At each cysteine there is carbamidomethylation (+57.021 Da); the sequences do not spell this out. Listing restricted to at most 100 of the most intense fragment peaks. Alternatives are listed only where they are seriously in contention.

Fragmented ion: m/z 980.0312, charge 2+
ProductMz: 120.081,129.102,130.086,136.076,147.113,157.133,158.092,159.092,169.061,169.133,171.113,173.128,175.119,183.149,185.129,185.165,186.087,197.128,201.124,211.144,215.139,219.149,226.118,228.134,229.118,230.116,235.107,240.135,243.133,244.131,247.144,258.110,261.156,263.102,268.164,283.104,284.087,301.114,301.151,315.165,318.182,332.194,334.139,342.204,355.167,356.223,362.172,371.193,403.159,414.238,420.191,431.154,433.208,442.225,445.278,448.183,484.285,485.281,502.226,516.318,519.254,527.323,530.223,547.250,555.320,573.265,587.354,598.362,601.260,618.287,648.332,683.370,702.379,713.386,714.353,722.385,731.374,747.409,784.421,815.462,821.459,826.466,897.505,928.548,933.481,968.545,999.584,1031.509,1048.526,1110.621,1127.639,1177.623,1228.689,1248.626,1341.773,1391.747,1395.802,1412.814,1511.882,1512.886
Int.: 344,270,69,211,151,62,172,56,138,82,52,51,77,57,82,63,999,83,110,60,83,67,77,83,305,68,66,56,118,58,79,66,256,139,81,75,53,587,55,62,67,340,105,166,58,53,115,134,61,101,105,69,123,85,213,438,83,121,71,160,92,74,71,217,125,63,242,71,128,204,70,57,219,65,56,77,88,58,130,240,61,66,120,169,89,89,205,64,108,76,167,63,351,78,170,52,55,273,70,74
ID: NADFVALTQAILDAAIANK
Conf.: high, 99%
PTMs: none
Chemical formula: C87H143N23O28
Calculated monoisotopic mass: 1958.0473 Da
Matched intensity: 77%
Bonds covered: 17 of 18
Precursor neutral mass: 1958.048 Da
Order taken from the database: N1-A2
Marked peaks: 120.081 -> F immonium | 129.102 -> y_1-H2O | 130.086 -> y_1-NH3 | 147.113 -> y_1 | 157.133 -> AL-CO internal | 158.092 -> a_2 | 169.061 -> b_2-NH3 | 171.113 -> VA internal | 185.129 -> AL internal | 186.087 -> b_2 | 197.128 -> LT-H2O internal | 201.124 -> LD-CO internal | 215.139 -> LT internal | 219.149 -> FV-CO internal | 229.118 -> LD internal | 230.116 -> TQ internal | 235.107 -> DF-CO internal | 244.131 -> y_2-NH3 | 247.144 -> FV internal | 258.110 -> DAA internal | 261.156 -> y_2 | 263.102 -> DF internal | 283.104 -> b_3-H2O | 284.087 -> b_3-NH3 | 301.114 -> b_3 | 301.151 -> TQA internal | 315.165 -> y_3-NH3 | 318.182 -> FVA internal | 332.194 -> y_3 | 334.139 -> ADF internal | 342.204 -> ILD internal | 362.172 -> DFV internal | 371.193 -> LDAA internal | 414.238 -> ALTQ internal | 420.191 -> a_4 | 431.154 -> b_4-NH3 | 433.208 -> ADFV internal | 445.278 -> y_4 | 448.183 -> b_4 | 516.318 -> y_5 | 519.254 -> a_5 | 530.223 -> b_5-NH3 | 547.250 -> b_5 | 555.320 -> y_11-H2O^2 | 587.354 -> y_6 | 601.260 -> b_6-NH3 | 618.287 -> b_6 | 702.379 -> y_7 | 714.353 -> b_7-NH3 | 731.374 -> b_7 | 815.462 -> y_8 | 821.459 -> y_16-NH3^2 | 928.548 -> y_9 | 999.584 -> y_10 | 1031.509 -> b_10 | 1110.621 -> y_11-NH3 | 1127.639 -> y_11 | 1228.689 -> y_12 | 1341.773 -> y_13 | 1412.814 -> y_14 | 1511.882 -> y_15 | 1512.886 -> y_15 iso1

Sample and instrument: The digestion used trypsin. Spectra were acquired by HCD fragmentation; the instrument was Q Exactive HF.